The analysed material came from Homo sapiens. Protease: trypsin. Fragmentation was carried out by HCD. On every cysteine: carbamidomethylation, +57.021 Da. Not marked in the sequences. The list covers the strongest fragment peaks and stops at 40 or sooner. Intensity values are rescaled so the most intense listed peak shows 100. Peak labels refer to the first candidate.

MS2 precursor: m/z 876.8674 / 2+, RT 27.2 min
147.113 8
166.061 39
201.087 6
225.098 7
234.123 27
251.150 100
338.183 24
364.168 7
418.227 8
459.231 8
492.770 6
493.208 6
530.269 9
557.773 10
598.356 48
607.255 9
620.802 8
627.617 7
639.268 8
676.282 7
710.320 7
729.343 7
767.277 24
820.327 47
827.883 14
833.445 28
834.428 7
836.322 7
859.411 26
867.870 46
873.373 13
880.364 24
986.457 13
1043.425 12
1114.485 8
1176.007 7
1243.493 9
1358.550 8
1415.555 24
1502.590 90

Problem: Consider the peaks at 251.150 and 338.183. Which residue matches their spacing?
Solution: The gap equals 87.033 and corresponds to serine (S), which has a residue mass of 87.032.

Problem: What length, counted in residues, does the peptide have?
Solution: 15 residues in total.

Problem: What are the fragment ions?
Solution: 147.113 y(1); 201.087 internal EA; 225.098 internal HS; 251.150 b(2); 338.183 b(3); 364.168 y(3); 493.208 y(4); 607.255 y(5); 639.268 b(6); 710.320 b(7); 767.277 y(6); 820.327 y(14)²⁺; 867.870 prec-H2O²⁺; 873.373 b(8); 880.364 y(7); 986.457 b(9); 1043.425 y(8); 1243.493 y(10); 1358.550 y(11); 1415.555 y(12); 1502.590 y(13)

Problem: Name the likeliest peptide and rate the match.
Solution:
1. IHSGDEAYICNECGK (0.99)

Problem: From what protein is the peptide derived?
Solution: Zinc finger protein 397 (ZNF397, Q8NF99), residues 502 to 516.